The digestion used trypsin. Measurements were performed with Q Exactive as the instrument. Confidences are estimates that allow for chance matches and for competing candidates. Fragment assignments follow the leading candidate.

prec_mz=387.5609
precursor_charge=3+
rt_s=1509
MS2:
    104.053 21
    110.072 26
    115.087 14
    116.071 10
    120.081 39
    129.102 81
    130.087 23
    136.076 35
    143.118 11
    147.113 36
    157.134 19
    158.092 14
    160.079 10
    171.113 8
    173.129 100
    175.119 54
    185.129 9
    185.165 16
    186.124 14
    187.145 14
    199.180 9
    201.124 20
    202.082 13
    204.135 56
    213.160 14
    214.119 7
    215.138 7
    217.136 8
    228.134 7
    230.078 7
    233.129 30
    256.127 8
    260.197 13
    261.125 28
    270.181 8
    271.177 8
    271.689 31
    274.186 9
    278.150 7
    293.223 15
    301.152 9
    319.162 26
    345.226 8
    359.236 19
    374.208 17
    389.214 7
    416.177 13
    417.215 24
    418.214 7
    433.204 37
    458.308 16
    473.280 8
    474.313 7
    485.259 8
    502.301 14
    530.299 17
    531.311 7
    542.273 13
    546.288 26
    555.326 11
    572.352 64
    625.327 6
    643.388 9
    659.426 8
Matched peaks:
* 129.102 = y1-18
* 130.087 = y1-17
* 136.076 = imm Y
* 147.113 = y1
* 186.124 = y2-18
* 204.135 = y2
* 301.152 = y3-18
* 319.162 = y3
* 374.208 = int. PYL
* 416.177 = y4-17
* 433.204 = y4
* 502.301 = b4
* 546.288 = y5
Top hit: IKPYLLNDGK
Certainty: 99%
Modified residues: none
Calculated monoisotopic mass: 1159.6601 Da
Precursor mass error: +0.7 ppm
Intensity explained: 31%
Bonds covered: 6 of 9
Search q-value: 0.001
Residues the ladder does not order: I1-Y4